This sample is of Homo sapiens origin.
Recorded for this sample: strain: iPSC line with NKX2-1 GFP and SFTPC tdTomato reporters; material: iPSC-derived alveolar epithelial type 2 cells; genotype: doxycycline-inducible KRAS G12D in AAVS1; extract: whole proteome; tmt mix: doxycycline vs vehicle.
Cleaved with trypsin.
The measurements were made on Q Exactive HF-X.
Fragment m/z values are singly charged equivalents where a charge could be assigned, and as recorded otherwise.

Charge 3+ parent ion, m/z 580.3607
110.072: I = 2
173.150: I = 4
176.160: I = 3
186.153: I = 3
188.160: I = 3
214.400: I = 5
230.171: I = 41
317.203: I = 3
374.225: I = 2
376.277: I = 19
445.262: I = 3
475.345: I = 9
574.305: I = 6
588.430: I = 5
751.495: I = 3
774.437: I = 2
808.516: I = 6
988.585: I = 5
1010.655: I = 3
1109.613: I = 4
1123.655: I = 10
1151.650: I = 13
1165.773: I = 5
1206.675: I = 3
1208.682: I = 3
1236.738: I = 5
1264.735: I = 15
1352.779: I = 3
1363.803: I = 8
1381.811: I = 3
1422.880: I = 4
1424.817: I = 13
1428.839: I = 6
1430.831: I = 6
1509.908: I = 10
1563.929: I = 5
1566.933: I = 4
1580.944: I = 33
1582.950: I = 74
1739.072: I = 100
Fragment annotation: 376.277 -> y1 +K[+229.1629]; 475.345 -> y2 +V; 588.430 -> y3 +L; 751.495 -> y4 +Y; 808.516 -> y5 +G; 1165.773 -> y6 +K[+229.1629]; 1422.880 -> y9 +GAE; 317.203 -> b1 +[+229.1629]-S; 374.225 -> b2 +G; 445.262 -> b3 +A; 574.305 -> b4 +E; 988.585 -> b6 +K[+229.1629]G; 1151.650 -> b7 +Y; 1264.735 -> b8 +L; 1363.803 -> b9 +V; 1123.655 -> a7; 1236.738 -> a8; 1739.072 -> precursor; 230.171 -> cleaved tag
Match: [+229.1629]-SGAEK[+229.1629]GYLVK[+229.1629] - 99%
Mods: a TMT 6/10/11-plex tag on the N-terminus, a TMT 6/10/11-plex tag on K5 and a TMT 6/10/11-plex tag on K10
Formula: C71[13C]12H138N15[15N]3O21
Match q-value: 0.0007
Observed mass: 1738.060 Da
Order taken from the database: none